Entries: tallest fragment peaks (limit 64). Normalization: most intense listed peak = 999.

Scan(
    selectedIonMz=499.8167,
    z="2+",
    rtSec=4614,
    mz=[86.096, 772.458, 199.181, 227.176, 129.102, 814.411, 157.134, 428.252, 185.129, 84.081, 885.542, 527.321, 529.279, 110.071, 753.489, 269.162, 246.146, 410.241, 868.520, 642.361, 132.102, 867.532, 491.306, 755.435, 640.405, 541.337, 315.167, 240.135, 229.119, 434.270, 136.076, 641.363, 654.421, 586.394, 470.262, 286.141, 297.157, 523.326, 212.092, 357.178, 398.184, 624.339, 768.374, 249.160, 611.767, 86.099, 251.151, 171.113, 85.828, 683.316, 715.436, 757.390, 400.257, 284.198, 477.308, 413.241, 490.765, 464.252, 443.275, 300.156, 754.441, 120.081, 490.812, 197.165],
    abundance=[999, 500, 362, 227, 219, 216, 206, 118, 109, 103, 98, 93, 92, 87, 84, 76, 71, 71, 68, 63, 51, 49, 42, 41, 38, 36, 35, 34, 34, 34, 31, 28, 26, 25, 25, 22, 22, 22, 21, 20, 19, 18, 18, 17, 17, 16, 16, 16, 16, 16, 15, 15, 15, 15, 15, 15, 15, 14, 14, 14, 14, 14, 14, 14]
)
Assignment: ILGEKLVNL (0.99)
Monoisotopic mass: 997.6172 Da
Precursor error: +1.7 ppm
Intensity explained: 65%
Cleavages seen: 8 of 8
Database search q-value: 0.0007
Source protein: E3 ubiquitin-protein ligase listerin (LTN1, O94822)
Residues: 740-748
Residues whose order the peaks leave open: none
Marked peaks: imm(K-NH3) at 84.081, imm(L/I) at 86.096, y1 at 132.102, LG internal at 171.113, a2 at 199.181, b2 at 227.176, y2-NH3 at 229.119, y2 at 246.146, b3 at 284.198, GEK-H2O internal at 297.157, LGE internal at 300.156, GEK internal at 315.167, b4 at 413.241, LGEK internal at 428.252, b8^2 at 434.270, y8^2 at 443.275, precursor-H2O^2 at 490.812, precursor-NH3^2 at 491.306, b5-H2O at 523.326, b5 at 541.337, y5 at 586.394, b6 at 654.421, y6 at 715.436, b7 at 753.489, y7-H2O at 754.441, y7-NH3 at 755.435, y7 at 772.458, b8 at 867.532, y8-NH3 at 868.520, y8 at 885.542

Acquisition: This one is from Homo sapiens. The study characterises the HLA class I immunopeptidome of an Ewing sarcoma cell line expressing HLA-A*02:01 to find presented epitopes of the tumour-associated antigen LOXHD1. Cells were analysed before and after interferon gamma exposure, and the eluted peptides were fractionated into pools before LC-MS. Experimental condition: run type: fraction series; strain: SK-N-MC expressing HLA-A*02:01; material: cells; health: Ewing sarcoma; treatment: interferon gamma; dose: 100 IU/mL; time: 24 h; extract: HLA class I peptides (bb7.2 immunoprecipitation); fraction: 5. There was no protease digestion in this experiment. Peptides were fragmented with HCD and the spectra were recorded on Orbitrap Fusion.